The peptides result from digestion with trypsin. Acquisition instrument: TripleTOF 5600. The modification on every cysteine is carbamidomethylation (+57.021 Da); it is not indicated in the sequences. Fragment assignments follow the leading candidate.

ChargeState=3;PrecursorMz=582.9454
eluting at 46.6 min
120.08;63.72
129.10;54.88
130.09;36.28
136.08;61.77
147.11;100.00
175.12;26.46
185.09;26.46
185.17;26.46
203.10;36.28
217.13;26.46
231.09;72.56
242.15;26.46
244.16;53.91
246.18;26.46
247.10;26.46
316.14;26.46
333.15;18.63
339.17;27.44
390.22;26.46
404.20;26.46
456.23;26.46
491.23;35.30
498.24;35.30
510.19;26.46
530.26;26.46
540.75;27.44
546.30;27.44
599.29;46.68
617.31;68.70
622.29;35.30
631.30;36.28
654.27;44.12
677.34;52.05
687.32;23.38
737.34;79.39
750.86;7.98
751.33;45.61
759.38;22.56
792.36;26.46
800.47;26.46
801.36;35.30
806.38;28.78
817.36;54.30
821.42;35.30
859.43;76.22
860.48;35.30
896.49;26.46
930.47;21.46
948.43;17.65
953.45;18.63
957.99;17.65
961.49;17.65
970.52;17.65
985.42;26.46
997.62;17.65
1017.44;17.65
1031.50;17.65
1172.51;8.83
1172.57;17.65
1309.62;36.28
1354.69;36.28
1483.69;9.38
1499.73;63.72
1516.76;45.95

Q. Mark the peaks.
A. 120.08 = imm. F, 129.10 = y1-H2O, 130.09 = y1-NH3, 136.08 = imm. Y, 147.11 = y1, 244.16 = y2, 404.20 = y3, 491.23 = y4, 599.29 = b5-H2O, 617.31 = b5, 792.36 = b13-NH3^2, 817.36 = y6, 859.43 = b7, 930.47 = b8, 1017.44 = y8

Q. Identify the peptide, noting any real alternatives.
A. REPFSLEAYYSCPK (prob. 0.99)